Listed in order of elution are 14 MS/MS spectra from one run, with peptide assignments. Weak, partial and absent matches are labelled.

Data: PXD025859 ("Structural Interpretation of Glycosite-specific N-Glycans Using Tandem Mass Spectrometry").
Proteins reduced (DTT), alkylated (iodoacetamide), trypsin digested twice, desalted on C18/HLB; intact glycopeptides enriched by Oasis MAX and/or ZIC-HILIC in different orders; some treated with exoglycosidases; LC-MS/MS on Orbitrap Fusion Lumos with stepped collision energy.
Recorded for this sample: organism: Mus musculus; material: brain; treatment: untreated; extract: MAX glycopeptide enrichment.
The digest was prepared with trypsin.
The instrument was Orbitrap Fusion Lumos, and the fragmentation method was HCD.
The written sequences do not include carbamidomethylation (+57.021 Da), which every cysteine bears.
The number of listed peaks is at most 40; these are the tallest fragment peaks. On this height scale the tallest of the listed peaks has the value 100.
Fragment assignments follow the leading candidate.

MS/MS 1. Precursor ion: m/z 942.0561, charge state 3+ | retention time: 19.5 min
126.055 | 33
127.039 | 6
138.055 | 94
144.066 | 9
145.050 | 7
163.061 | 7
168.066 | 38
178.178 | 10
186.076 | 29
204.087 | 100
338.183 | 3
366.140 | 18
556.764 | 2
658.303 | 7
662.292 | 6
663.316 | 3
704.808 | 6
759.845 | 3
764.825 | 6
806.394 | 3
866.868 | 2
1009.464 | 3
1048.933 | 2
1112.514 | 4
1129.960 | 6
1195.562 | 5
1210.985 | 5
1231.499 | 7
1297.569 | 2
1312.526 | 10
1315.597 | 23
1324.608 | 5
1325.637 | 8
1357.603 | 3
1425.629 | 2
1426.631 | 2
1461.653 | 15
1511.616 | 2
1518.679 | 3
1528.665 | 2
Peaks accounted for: nothing assigned
Best candidate: none found

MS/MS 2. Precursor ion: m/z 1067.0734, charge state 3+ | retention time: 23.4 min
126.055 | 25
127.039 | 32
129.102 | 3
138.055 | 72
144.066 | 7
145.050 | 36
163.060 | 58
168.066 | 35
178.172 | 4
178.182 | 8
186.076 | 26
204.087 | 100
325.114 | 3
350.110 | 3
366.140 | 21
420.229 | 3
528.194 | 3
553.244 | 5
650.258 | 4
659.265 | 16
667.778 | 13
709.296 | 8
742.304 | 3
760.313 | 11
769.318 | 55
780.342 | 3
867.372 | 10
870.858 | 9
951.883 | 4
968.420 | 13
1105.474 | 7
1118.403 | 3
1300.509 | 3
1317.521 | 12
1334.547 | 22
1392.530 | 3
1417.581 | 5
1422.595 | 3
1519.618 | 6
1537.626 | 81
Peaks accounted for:
y1-H2O	129.102
HexNAc fragment oxonium	138.055
HexNAc fragment oxonium	144.066
HexNAc-2H2O oxonium	168.066
HexNAc-H2O oxonium	186.076
HexNAc oxonium	204.087
b3-NH3	350.110
HexHexNAc oxonium	366.140
y3	420.229
Hex2HexNAc oxonium	528.194
y9 2+	553.244
Y0 2+	667.778
Y1 2+	769.318
y6	780.342
y7	867.372
Y2 2+	870.858
Y3 2+	951.883
y8	968.420
y9	1105.474
Y0	1334.547
Y1	1537.626
Best candidate: DNHTSCAECLK plus an N-glycan near 1865 Da; its composition is open (90%)

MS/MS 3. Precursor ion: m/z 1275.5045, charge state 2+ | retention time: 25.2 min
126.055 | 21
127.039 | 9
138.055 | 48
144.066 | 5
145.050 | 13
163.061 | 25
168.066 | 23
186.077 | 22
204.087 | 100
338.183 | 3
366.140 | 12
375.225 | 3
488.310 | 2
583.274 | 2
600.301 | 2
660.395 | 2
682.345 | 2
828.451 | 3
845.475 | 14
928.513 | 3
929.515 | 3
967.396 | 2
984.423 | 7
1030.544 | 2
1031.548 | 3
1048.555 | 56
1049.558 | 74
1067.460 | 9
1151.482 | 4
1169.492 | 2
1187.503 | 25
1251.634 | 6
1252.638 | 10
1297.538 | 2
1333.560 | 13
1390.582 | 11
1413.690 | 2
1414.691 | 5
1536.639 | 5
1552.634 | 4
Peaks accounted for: nothing assigned
Best candidate: none found

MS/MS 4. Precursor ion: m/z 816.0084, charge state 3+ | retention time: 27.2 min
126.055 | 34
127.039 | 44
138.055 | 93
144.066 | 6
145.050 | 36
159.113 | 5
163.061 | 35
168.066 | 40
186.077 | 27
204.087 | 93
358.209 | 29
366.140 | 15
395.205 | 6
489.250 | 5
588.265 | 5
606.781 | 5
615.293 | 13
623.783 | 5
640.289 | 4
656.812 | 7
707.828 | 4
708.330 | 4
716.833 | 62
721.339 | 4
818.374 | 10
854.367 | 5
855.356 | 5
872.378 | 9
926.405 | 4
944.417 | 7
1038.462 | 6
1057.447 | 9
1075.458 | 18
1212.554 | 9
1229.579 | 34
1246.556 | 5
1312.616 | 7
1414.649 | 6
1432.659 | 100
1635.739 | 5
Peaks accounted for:
HexNAc fragment oxonium	138.055
HexNAc fragment oxonium	144.066
a2	159.113
HexNAc-2H2O oxonium	168.066
HexNAc-H2O oxonium	186.077
HexNAc oxonium	204.087
y3	358.209
HexHexNAc oxonium	366.140
b4	395.205
y4	489.250
Y0 2+	615.293
b6	640.289
Y1 2+	716.833
y6	721.339
Y2 2+	818.374
b8-H2O	854.367
b8-NH3	855.356
b8	872.378
Y0	1229.579
Y1	1432.659
Y2	1635.739
Best candidate: SVAHN(HexNAc2Hex5)MTMPNK (90%)
Chemical formula: C96H160N18O51S2; Calculated monoisotopic mass: 2444.9921 Da; Error: +4.6 ppm; Explained intensity: 69%

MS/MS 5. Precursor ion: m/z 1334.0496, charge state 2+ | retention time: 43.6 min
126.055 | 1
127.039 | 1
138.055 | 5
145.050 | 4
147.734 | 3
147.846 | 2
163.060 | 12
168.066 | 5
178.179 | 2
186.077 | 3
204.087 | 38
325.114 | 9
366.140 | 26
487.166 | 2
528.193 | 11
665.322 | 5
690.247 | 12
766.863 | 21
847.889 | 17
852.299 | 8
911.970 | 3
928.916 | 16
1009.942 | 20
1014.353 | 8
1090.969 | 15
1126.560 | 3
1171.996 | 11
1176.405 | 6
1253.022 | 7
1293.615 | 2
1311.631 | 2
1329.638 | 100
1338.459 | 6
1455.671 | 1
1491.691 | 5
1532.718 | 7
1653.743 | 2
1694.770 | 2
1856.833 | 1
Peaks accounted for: nothing assigned
Best candidate: none found

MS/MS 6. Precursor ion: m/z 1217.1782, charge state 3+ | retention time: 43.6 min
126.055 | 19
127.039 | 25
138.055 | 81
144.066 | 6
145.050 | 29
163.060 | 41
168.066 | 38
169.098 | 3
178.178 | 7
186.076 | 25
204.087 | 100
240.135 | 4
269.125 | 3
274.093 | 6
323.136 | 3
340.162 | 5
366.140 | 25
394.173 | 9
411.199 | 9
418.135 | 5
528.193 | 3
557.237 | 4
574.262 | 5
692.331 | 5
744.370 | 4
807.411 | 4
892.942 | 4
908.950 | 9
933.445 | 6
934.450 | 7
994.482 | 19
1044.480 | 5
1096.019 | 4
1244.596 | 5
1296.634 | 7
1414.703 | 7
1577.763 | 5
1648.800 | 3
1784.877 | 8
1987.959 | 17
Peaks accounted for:
HexNAc fragment oxonium	138.055
HexNAc fragment oxonium	144.066
HexNAc-2H2O oxonium	168.066
internal PA	169.098
HexNAc-H2O oxonium	186.076
HexNAc oxonium	204.087
internal PAA	240.135
b3	269.125
b4-NH3	323.136
b4	340.162
HexHexNAc oxonium	366.140
b5-NH3	394.173
b5	411.199
Hex2HexNAc oxonium	528.193
b6-NH3	557.237
b6	574.262
b8	744.370
y15 2+	807.411
Y0 2+	892.942
Y1 2+	994.482
Y2 2+	1096.019
b13	1296.634
Y0	1784.877
Y1	1987.959
Best candidate: GNPAAYGITVTNHPMNK carrying about 1865 Da of N-glycan of unsettled composition (90%)

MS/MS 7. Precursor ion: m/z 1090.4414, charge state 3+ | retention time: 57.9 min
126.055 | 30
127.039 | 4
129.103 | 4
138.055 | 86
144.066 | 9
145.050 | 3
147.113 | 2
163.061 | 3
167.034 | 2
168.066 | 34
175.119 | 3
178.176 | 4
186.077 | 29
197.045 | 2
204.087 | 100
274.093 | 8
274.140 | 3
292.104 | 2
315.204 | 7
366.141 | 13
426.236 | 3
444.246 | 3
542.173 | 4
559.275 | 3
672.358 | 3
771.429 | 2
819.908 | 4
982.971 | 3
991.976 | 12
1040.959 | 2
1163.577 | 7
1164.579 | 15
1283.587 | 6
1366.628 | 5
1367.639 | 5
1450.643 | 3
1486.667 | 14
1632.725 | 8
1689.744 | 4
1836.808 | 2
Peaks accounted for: nothing assigned
Best candidate: no reliable match

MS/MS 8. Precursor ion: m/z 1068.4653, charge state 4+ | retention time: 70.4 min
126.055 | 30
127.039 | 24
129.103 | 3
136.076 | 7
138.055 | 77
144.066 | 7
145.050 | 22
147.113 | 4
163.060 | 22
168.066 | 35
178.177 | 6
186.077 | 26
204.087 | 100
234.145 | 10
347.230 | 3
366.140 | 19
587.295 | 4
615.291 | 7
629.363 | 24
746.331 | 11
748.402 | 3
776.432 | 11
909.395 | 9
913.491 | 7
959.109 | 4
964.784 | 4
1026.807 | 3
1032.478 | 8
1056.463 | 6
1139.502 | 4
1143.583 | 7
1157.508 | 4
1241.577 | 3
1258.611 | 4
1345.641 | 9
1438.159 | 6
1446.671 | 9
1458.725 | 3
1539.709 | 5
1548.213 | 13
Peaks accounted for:
y1-H2O	129.103
immonium Y	136.076
HexNAc fragment oxonium	138.055
HexNAc fragment oxonium	144.066
y1	147.113
HexNAc-2H2O oxonium	168.066
HexNAc-H2O oxonium	186.077
HexNAc oxonium	204.087
y2	234.145
y3	347.230
HexHexNAc oxonium	366.140
a5	587.295
b5	615.291
y6	629.363
b6	746.331
y7	776.432
b7	909.395
y8	913.491
Y0 3+	964.784
Y1 3+	1032.478
b8	1056.463
b9-H2O	1139.502
y10	1143.583
b9	1157.508
y11-NH3	1241.577
y11	1258.611
y12	1345.641
Y0 2+	1446.671
y13	1458.725
Y1 2+	1548.213
Best candidate: YSVQHMYFTYNLSDTEHFPNAISK with an N-glycan of about 1379 Da, composition not settled (90%)

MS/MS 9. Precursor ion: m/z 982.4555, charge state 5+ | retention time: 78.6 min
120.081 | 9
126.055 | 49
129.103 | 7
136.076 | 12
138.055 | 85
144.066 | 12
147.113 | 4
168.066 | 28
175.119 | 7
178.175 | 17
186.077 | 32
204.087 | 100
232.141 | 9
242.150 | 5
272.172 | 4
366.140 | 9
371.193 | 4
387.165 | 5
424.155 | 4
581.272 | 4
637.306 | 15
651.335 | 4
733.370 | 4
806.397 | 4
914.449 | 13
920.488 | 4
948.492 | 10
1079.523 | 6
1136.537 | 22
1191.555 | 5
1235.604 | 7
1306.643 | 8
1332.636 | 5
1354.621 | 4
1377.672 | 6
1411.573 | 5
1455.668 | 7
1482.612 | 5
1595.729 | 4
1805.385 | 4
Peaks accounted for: nothing assigned
Best candidate: no peptide assigned

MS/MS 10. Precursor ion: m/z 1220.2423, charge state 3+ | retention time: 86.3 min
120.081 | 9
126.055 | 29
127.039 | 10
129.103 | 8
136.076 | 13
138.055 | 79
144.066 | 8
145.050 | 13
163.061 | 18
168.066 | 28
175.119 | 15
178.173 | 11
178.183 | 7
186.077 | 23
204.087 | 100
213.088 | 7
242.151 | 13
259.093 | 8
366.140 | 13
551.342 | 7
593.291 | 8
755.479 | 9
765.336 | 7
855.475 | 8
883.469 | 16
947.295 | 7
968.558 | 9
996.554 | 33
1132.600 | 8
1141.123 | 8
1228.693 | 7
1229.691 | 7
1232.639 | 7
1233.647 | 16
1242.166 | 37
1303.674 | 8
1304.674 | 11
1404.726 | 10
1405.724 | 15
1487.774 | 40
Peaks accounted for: nothing assigned
Best candidate: none found

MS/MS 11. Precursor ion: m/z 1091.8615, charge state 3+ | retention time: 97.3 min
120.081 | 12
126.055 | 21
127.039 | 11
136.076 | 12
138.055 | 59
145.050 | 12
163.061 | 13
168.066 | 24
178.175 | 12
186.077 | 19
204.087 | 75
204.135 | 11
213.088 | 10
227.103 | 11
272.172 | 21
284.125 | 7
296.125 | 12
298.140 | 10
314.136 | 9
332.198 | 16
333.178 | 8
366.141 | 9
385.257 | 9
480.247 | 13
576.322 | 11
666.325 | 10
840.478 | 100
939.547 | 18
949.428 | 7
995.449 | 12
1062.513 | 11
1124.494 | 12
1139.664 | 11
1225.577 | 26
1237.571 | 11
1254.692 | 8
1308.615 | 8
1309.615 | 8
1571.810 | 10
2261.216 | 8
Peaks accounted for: nothing assigned
Best candidate: no peptide assigned

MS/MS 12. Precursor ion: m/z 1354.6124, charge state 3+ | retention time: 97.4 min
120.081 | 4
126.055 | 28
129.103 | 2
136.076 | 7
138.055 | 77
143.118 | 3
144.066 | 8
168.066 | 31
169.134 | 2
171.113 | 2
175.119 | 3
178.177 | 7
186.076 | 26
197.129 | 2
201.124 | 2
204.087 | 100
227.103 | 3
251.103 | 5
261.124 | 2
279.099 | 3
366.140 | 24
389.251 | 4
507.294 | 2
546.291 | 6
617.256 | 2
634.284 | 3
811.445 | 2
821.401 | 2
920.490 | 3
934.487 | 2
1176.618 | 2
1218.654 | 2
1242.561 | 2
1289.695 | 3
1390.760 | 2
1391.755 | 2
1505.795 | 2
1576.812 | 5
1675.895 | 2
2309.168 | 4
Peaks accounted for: nothing assigned
Best candidate: none found

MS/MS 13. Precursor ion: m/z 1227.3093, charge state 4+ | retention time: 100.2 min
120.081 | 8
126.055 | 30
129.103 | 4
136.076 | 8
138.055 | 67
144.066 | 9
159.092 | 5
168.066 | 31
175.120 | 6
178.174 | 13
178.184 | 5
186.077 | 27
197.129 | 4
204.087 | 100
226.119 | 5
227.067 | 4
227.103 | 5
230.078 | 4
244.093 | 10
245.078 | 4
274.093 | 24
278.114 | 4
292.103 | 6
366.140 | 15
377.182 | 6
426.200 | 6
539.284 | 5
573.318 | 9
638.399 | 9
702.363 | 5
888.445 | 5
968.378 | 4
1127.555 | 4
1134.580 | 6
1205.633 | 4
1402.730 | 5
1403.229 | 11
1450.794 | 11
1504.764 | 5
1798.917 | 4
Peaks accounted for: nothing assigned
Best candidate: unknown

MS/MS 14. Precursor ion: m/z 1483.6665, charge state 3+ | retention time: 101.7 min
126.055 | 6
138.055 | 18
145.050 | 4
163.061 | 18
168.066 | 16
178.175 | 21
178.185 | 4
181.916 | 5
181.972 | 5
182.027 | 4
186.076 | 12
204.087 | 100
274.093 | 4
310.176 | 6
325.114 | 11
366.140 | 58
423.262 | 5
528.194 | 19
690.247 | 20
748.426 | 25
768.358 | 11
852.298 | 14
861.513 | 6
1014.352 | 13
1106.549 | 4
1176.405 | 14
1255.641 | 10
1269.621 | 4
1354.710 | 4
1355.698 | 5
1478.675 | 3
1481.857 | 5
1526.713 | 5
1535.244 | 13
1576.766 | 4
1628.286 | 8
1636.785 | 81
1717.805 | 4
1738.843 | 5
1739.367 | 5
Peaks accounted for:
HexNAc fragment oxonium	138.055
HexNAc-2H2O oxonium	168.066
HexNAc-H2O oxonium	186.076
HexNAc oxonium	204.087
y2	310.176
HexHexNAc oxonium	366.140
y3	423.262
Hex2HexNAc oxonium	528.194
y6	748.426
b6	768.358
y7	861.513
b9	1106.549
y10	1255.641
b10	1269.621
y11	1354.710
Y0 2+	1535.244
Y1 2+	1636.785
Best candidate: NIYTEFPQLYNNSMVCSFLPEVIYK with an N-glycan of about 1379 Da, composition not settled, taking the precursor as the M+1 isotope peak (90%)